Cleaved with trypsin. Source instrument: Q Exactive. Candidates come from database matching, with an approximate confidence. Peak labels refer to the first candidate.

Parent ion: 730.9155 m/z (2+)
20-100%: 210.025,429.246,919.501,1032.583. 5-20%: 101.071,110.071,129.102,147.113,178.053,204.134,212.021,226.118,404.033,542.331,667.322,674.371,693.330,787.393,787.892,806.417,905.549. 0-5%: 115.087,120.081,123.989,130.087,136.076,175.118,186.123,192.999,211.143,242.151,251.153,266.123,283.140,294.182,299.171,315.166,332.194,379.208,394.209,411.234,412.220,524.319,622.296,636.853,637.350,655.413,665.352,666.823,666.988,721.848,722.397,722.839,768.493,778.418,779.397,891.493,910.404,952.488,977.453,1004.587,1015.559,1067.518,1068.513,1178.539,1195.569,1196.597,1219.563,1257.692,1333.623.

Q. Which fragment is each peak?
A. 147.113 -> y1 +K, 204.134 -> y2 +G, 332.194 -> y3 +Q, 429.246 -> y4 +P, 542.331 -> y5 +L, 655.413 -> y6 +I, 768.493 -> y7 +L, 905.549 -> y8 +H, 674.371 -> y12^2+, 299.171 -> b3 +LGQ, 693.330 -> b6 +QEH, 806.417 -> b7 +L, 919.501 -> b8 +I, 1032.583 -> b9 +L, 1257.692 -> b11 +PQ, 129.102 -> y1-18, 130.087 -> y1-17, 186.123 -> y2-18, 315.166 -> y3-17, 411.234 -> y4-18, 412.220 -> y4-17, 636.853 -> y11-18^2+, 637.350 -> y11-17^2+, 1015.559 -> b9-17, 778.418 -> a7, 1004.587 -> a9, 722.397 -> precursor-17^2+, 211.143 -> internal LP, 226.118 -> internal PQ, 283.140 -> internal PQG, 101.071 -> imm. Q, 110.071 -> imm. H

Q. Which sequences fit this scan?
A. LGQQEHLILPQGK (confidence 0.99)

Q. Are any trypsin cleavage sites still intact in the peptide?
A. It has none.

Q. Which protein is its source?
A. Large ribosomal subunit protein mL46 (mRpL46, Q9W086), residues 148 to 160.

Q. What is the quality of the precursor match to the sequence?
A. Against the calculated m/z of 730.9146, the error is +1.2 ppm.